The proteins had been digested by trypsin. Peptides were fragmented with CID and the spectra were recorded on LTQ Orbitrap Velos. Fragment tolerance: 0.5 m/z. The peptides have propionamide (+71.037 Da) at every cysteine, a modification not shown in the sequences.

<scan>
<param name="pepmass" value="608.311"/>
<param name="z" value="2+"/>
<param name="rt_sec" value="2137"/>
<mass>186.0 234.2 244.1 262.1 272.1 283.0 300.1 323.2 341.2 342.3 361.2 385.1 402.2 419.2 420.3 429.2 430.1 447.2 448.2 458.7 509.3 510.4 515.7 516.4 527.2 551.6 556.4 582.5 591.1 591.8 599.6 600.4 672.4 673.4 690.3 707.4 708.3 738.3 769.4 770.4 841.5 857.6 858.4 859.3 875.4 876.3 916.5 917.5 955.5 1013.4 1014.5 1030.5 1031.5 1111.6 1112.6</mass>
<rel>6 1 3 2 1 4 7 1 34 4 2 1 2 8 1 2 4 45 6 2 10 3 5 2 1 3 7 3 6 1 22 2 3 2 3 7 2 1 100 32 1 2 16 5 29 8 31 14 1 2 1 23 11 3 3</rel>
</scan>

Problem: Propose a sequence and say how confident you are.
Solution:
  NANFPYPAPPK (99%)

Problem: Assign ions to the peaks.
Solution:
186.0	b2+
244.1	y2+
272.1	a3+
283.0	b3-NH3+
300.1	b3+
323.2	y3-H2O+
341.2	y3+
419.2	a4+
429.2	b4-H2O+
430.1	b4-NH3+
447.2	b4+
448.2	b4+ isotope
509.3	y5+
510.4	y5+ isotope
515.7	y9++
527.2	b5-NH3+
599.6	prec-H2O++
672.4	y6+
673.4	y6+ isotope
690.3	b6-NH3+
707.4	b6+
708.3	b6+ isotope
769.4	y7+
770.4	y7+ isotope
858.4	b8-NH3+
859.3	b8-NH3+ isotope
875.4	b8+
876.3	b8+ isotope
916.5	y8+
917.5	y8+ isotope
955.5	b9-NH3+
1013.4	y9-NH3+
1014.5	y9-NH3+ isotope
1030.5	y9+
1031.5	y9+ isotope

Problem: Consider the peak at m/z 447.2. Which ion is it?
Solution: That peak, m/z 447.2, is b4+: the first 4 residues (NANF), charge 1+.

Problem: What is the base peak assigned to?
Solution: m/z 769.4 is assigned as y7+, that is, the last 7 residues (PYPAPPK), charge 1+.